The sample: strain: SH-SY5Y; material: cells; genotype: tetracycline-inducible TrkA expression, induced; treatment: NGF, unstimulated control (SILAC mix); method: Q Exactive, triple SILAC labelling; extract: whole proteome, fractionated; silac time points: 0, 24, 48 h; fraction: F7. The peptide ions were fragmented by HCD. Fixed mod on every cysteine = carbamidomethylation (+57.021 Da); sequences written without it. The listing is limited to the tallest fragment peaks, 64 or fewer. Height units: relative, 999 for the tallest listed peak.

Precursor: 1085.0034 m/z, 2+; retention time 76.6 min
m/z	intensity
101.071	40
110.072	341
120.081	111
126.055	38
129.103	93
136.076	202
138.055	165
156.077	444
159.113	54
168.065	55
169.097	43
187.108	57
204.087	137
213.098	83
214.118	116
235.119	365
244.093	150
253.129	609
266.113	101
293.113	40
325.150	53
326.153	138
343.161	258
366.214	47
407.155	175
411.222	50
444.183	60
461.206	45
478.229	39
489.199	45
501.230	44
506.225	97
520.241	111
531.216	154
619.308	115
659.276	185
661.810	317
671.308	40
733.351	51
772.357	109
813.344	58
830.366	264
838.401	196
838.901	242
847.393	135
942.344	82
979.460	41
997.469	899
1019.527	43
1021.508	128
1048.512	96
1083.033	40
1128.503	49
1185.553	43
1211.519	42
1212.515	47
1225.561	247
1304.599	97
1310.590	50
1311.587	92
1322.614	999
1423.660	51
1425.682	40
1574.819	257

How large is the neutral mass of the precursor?
By the relation M = (m/z − 1.00728) × 2, M is 2167.992 Da.

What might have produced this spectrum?
VNEYLNNPPMPGALGASGSSGH
Match probability: 99%

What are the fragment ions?
immonium H at 110.072 | immonium Y at 136.076 | y1 at 156.077 | y2 at 213.098 | b2 at 214.118 | int NE at 244.093 | int EY at 293.113 | b3-18 at 325.150 | int PPM at 326.153 | b3 at 343.161 | int NEY at 407.155 | y5 at 444.183 | a4 at 478.229 | b4-17 at 489.199 | b4 at 506.225 | int NEYL at 520.241 | y6 at 531.216 | b5 at 619.308 | y8 at 659.276 | y15^2+ at 661.810 | b6 at 733.351 | y9 at 772.357 | b7-17 at 830.366 | b7 at 847.393 | y12-18 at 979.460 | y12 at 997.469 | y13 at 1128.503 | y14 at 1225.561 | y15-18 at 1304.599 | y15 at 1322.614

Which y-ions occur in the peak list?
y1, y2, y5, y6, y8, y9, y12, y13, y14 and y15.

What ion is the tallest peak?
You are looking at y15 at m/z 1322.614, which corresponds to the last 15 residues (PPMPGALGASGSSGH), charge 1+.